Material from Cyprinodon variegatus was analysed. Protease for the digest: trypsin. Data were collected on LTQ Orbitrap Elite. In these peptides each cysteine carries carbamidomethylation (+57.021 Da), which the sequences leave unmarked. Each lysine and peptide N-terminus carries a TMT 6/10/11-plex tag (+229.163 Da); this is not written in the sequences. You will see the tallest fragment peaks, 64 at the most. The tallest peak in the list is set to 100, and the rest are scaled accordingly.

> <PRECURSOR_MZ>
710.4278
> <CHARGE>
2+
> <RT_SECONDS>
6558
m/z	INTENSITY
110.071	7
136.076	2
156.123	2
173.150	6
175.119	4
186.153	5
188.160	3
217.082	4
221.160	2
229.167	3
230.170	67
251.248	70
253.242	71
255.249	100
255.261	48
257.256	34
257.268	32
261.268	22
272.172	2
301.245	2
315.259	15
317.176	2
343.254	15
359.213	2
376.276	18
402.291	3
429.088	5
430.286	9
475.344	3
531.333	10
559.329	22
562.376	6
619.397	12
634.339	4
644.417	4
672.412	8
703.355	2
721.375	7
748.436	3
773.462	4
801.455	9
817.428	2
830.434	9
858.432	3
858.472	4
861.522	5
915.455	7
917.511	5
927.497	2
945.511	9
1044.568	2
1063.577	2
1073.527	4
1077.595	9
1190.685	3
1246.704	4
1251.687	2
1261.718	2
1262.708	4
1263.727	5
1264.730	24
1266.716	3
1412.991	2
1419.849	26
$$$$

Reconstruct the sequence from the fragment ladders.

The neutral mass is 1418.841 Da for the 2+ precursor at m/z 710.4278.

y fragments, read from the C-terminus, starting with one water and one proton (19.018):
y1 376.276: +357.258 = K(+229.16)
y2 475.344: +99.068 = V
y3 562.376: +87.032 = S
y4 619.397: +57.021 = G
y5 748.436: +129.039 = E
y6 861.522: +113.086 = L/I
y8 1077.595: +216.073 = perhaps D + T, or E + S (order unknown)
From the last y ion up to MH+: 342.25 = L/I with the terminal +229.16

From a start of one proton (1.007), the b ions read from the N-terminal end:
b1 343.254: +342.247 = L/I with the terminal +229.16
b2 430.286: +87.032 = S
b3 559.329: +129.043 = E
b4 672.412: +113.083 = L/I
b5 801.455: +129.043 = E
b6 858.472: +57.017 = G
b7 945.511: +87.039 = S
b8 1044.568: +99.057 = V
Step from the final b ion to the whole peptide (MH+ - H2O): 357.27 = K(+229.16)

The peptide in the match is LSELEGSVK, at 1418.839 Da by calculation. Caveat: nothing in these steps tells L from I.

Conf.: 99%
Fragment annotation: tag ion at 230.170, a1+ at 315.259, b1+ at 343.254, y1+ at 376.276, a2+ at 402.291, b2+ at 430.286, y2+ at 475.344, a3+ at 531.333, b3+ at 559.329, y3+ at 562.376, y4+ at 619.397, a4+ at 644.417, b4+ at 672.412, y5+ at 748.436, a5+ at 773.462, b5+ at 801.455, b6+ at 858.472, y6+ at 861.522, a7+ at 917.511, b7-H2O+ at 927.497, b7+ at 945.511, b8+ at 1044.568, y8+ at 1077.595, p+ at 1419.849